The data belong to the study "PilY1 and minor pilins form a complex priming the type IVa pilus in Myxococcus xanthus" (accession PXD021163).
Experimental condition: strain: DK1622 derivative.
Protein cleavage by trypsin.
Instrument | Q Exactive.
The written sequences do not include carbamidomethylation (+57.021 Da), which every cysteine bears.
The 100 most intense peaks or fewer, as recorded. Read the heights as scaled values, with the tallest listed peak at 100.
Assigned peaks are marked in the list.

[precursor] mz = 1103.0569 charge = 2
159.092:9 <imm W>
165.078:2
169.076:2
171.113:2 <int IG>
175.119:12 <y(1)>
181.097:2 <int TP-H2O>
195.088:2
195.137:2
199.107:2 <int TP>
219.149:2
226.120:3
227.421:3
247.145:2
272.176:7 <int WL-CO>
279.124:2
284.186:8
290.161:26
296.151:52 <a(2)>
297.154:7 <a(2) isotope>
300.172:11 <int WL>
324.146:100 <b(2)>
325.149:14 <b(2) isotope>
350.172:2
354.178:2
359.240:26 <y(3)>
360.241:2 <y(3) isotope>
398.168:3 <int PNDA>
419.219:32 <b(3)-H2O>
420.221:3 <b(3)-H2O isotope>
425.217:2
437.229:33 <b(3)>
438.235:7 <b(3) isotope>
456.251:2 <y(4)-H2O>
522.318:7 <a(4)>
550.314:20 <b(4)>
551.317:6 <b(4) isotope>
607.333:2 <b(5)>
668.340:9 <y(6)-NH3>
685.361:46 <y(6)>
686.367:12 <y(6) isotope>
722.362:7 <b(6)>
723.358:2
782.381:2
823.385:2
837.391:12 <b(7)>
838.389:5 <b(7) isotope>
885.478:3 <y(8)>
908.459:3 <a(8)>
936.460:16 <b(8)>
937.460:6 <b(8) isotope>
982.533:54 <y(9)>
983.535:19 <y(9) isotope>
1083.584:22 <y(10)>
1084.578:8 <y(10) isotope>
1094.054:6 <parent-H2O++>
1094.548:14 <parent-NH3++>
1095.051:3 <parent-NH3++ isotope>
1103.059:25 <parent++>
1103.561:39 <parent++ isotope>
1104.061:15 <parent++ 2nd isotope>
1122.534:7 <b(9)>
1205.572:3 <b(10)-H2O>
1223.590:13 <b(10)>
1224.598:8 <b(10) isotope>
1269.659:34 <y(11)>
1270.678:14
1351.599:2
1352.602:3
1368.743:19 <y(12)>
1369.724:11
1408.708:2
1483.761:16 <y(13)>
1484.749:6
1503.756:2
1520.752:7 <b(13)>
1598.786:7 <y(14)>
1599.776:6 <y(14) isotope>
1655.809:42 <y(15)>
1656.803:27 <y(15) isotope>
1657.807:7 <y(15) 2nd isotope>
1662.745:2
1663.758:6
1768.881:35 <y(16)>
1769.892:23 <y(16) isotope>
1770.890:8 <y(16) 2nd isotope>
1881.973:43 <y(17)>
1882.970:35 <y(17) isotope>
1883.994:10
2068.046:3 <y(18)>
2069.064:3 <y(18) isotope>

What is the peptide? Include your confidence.
HWLIGDDVWTPSIPNDALR
Reliability: 0.99

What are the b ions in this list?
b2, b3, b4, b5, b6, b7, b8, b9, b10 and b13.

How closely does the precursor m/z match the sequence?
The computed m/z is 1103.0580; the error is therefore -1.0 ppm.

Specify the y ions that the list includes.
y1, y3, y6, y8, y9, y10, y11, y12, y13, y14, y15, y16, y17 and y18.

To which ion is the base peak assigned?
The ion b(2) accounts for m/z 324.146: the first 2 residues (HW), charge 1+.